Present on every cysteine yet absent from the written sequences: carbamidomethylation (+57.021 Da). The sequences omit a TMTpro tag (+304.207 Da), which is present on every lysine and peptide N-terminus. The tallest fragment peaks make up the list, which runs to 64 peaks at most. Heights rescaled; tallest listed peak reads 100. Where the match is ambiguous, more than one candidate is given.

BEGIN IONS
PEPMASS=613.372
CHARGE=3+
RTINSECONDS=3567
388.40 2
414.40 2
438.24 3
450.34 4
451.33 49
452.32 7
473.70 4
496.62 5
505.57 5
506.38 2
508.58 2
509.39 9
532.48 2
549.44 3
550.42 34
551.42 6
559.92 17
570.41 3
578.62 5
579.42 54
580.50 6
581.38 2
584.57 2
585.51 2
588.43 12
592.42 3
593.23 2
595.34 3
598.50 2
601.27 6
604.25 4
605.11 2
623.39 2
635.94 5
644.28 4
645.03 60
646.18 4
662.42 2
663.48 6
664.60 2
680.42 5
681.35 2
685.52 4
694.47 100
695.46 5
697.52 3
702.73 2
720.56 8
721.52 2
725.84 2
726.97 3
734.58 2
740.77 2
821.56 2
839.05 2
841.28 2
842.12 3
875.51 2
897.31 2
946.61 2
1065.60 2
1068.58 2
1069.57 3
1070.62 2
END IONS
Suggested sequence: SGAGNIAAATGLVK
Chance of being right: 99%
Also possible: -
Mods: only the fixed ones
Intensity explained: 73%
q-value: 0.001
From protein: Beta-synuclein (SNCB, Q16143)
Species: Homo sapiens
Measured neutral mass: 1837.094 Da
Residues the ladder does not order: S1-A7
Fragment matches: 451.33 y1, 452.32 y1 13C, 509.39 b9^2, 550.42 y2, 551.42 y2 13C, 559.92 b10^2, 579.42 b11-18^2, 588.43 b11^2, 645.03 b12^2, 663.48 y3, 664.60 y3 13C, 694.47 b13^2, 720.56 y4, 721.52 y4 13C, 821.56 y5, 875.51 b7

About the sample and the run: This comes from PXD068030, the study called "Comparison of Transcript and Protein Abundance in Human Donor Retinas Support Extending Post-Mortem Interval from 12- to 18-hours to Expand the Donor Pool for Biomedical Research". Origin (species): Homo sapiens. Retina punches were lysed in SDS/TEAB by bead beating and sonication, then S-Trap trypsin digested and TMTpro 16-plex labelled. The mixture was split into 20 online high-pH fractions, then run on low-pH 140-min RP LC on an Orbitrap Eclipse with SPS-MS3. Recorded for this sample: material: retina (macular punch inferior to fovea); mixed in multiplex: post-mortem interval 12 h and 18 h, 7 donors; fraction: high pH fraction 30% acetonitrile. Cleavage enzyme: trypsin. Mass spectrometer Orbitrap Eclipse, fragmentation CID. Fragment tolerance: 0.5 m/z.